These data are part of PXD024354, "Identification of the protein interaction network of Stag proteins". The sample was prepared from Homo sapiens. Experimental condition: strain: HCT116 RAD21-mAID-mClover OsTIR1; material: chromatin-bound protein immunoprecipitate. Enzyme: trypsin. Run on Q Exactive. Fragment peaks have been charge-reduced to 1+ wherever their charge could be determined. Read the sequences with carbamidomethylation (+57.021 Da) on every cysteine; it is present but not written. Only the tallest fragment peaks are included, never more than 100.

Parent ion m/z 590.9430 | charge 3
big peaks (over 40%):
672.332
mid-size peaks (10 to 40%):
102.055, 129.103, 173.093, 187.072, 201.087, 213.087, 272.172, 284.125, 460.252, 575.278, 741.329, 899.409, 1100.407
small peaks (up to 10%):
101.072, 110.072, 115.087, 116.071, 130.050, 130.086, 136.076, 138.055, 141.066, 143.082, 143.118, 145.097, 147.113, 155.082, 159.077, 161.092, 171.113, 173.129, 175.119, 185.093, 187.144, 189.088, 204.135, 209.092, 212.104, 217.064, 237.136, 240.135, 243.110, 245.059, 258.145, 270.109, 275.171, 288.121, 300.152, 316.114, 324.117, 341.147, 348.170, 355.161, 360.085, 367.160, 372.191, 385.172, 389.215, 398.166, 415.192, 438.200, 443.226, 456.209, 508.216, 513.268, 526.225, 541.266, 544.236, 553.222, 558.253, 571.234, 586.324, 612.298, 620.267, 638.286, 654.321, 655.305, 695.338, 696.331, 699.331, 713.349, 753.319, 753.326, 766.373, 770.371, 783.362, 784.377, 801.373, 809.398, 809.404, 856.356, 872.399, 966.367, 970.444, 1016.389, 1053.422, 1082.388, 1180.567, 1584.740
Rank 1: AEKPDATADAEPDANQK
Est. probability: 99%
Mods: none | Monoisotopic mass: 1769.8068 Da | Mass error: +0.2 ppm | Share of listed intensity explained: 62% | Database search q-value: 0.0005 | Precursor neutral mass: 1769.807 Da
Assignments: [(672.33, "y(6)"), (129.10, "y(1)-H2O"), (102.06, "imm(E)"), (460.25, "y(4)"), (899.41, "b(9)"), (173.09, "a(2)"), (201.09, "b(2)"), (575.28, "y(5)"), (213.09, "int PD"), (187.07, "int DA"), (284.13, "int PDA"), (713.35, "b(7)"), (258.15, "y(2)-NH3"), (571.23, "int PDATAD"), (398.17, "int PDAN"), (159.08, "int DA-CO"), (147.11, "y(1)"), (784.38, "b(8)"), (655.31, "y(6)-NH3"), (389.22, "y(3)"), (526.23, "int PDANQ"), (783.36, "y(7)-H2O"), (612.30, "b(6)"), (970.44, "b(10)"), (185.09, "int PD-CO"), (270.11, "int DAT-H2O"), (695.34, "b(7)-H2O"), (288.12, "int DAT"), (275.17, "y(2)"), (130.09, "y(1)-NH3"), (654.32, "y(6)-H2O"), (101.07, "imm(Q)"), (766.37, "b(8)-H2O"), (372.19, "y(3)-NH3"), (801.37, "y(7)"), (385.17, "int PDAT"), (348.17, "b(7)-H2O++"), (243.11, "int NQ"), (541.27, "b(5)"), (513.27, "a(5)"), (456.21, "int PDATA"), (443.23, "y(4)-NH3"), (558.25, "y(5)-NH3"), (872.40, "y(8)"), (316.11, "int DAE")]